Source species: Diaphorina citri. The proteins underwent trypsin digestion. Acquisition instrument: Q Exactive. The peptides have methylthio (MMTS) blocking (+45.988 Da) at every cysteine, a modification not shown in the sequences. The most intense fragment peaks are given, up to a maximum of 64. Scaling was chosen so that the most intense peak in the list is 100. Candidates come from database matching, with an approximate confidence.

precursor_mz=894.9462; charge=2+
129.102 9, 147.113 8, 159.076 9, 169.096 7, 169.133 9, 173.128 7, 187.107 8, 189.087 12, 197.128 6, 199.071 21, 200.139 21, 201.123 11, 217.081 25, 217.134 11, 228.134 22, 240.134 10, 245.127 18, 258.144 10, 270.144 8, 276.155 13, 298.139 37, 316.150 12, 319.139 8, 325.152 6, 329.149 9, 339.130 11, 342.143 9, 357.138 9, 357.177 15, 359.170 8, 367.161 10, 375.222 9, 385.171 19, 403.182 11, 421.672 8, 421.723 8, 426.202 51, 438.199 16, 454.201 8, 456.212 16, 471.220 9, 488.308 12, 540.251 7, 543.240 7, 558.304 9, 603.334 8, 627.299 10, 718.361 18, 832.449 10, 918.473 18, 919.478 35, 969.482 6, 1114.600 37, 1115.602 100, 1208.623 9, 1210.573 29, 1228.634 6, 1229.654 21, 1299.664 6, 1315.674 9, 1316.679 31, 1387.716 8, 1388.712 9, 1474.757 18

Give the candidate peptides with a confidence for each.
1) DTVSASNPVSIDDLVEK (prob. 0.99)

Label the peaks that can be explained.
129.102: y1-H2O+, 147.113: y1+, 189.087: a2+, 199.071: b2-H2O+, 217.081: b2+, 258.144: y2-H2O+, 276.155: y2+, 298.139: b3-H2O+, 316.150: b3+, 375.222: y3+, 385.171: b4-H2O+, 403.182: b4+, 456.212: b5-H2O+, 488.308: y4+, 543.240: b6-H2O+, 603.334: y5+, 627.299: internal PVSIDD, 718.361: y6+, 918.473: y8+, 1114.600: y10+, 1228.634: y11+, 1315.674: y12+

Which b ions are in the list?
b2, b3 and b4.